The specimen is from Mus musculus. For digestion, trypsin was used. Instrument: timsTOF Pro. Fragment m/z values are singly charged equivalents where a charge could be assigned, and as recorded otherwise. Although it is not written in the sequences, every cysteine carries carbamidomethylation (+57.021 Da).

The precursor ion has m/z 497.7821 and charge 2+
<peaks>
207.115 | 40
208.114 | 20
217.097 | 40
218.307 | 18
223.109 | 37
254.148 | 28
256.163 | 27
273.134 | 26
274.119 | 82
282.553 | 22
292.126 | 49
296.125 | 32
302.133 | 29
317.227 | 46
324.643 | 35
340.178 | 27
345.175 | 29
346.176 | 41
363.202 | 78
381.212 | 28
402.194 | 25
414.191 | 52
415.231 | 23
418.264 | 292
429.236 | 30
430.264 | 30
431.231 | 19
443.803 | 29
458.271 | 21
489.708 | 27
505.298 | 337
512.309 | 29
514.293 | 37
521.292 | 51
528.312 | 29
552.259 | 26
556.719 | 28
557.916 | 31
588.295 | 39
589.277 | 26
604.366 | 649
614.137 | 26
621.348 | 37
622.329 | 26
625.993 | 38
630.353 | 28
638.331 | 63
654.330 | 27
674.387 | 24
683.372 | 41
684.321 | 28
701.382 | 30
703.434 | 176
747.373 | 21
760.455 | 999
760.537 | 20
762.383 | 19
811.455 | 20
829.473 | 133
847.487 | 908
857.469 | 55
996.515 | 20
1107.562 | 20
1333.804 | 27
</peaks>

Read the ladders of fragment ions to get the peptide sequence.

Precursor neutral mass is 993.550 Da (m/z 497.7821, charge state 2+).

Reading the y ions from the C-terminus, with water plus a proton (19.018) as the start:
y(n) 418.264: +399.246 = residues left unassigned
y(n) 505.298: +87.034 = S
y(n) 604.366: +99.068 = V
y(n) 703.434: +99.068 = V
y(n) 760.455: +57.021 = G
y(n) 847.487: +87.032 = S
From the last y ion to the whole peptide (MH+): 147.07 = F

Result: FSGVVS(399.246 Da), incomplete where a mass is shown.

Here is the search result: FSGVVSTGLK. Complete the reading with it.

399.246 Da is TGLK, whose residues add up to 399.248.
Peptide mass: 993.549 Da (calculated).

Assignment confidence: 0.99
Identified fragments: 207.12 is a2, 217.10 is b2-H2O, 256.16 is GVV internal, 274.12 is b3-H2O, 292.13 is b3, 345.18 is VSTG internal, 418.26 is y4, 505.30 is y5, 604.37 is y6, 703.43 is y7, 760.46 is y8, 829.47 is y9-H2O, 847.49 is y9